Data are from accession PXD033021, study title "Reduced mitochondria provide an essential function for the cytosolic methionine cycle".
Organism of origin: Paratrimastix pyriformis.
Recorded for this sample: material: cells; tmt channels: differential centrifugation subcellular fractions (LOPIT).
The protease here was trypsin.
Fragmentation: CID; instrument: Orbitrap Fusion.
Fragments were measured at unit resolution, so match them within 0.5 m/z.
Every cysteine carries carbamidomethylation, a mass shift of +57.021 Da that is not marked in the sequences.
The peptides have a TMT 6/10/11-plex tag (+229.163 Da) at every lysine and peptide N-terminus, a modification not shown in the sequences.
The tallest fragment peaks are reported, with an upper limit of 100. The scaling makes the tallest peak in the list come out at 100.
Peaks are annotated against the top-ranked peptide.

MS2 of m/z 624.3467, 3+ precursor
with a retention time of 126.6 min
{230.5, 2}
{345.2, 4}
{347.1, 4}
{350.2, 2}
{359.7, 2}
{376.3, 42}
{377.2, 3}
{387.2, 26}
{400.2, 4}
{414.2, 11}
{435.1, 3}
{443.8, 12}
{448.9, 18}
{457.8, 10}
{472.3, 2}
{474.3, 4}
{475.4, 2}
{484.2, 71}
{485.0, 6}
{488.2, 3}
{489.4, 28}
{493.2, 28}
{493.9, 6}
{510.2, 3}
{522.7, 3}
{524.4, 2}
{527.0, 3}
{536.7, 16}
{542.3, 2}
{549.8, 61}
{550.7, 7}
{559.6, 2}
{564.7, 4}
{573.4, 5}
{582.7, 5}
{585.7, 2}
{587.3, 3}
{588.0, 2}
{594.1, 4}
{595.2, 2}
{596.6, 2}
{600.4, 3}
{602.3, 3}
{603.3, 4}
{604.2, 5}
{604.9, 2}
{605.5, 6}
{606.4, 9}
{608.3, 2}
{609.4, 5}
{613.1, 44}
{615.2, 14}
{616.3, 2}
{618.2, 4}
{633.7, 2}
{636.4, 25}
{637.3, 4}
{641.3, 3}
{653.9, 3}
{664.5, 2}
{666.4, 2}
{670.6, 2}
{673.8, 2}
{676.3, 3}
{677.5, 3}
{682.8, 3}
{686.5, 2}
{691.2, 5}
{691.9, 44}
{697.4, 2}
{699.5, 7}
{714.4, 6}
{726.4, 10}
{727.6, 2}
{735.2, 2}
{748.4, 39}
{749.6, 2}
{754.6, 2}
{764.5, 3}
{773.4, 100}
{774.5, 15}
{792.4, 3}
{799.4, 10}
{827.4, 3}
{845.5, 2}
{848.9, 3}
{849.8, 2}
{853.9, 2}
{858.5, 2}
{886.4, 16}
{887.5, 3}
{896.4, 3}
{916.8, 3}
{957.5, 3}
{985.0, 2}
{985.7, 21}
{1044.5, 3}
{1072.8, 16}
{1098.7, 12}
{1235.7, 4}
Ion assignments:
345.2  y3
474.3  y4
676.3  y6
773.4  y7
387.2  y7²⁺
886.4  y8
443.8  y8²⁺
957.5  y9
1044.5  y10
522.7  y10²⁺
636.4  y12²⁺
414.2  b2
600.4  b4
714.4  b5
827.4  b6
457.8  b7²⁺
985.7  b8
493.2  b8²⁺
1098.7  b9
549.8  b9²⁺
691.9  y13-H2O²⁺
484.2  b8-H2O²⁺
799.4  a6
774.5  y7 isotope
887.5  y8 isotope
Best candidate: LAGENLSALPAMEGLR 0.99
Theoretical neutral mass: 1870.0185 Da
Matched intensity: 53%
Backbone bonds with an ion: 10 of 15
Protein: Exocyst complex component Sec8 (PAPYR_999, A0ABQ8UZY6)
Residues: 255-270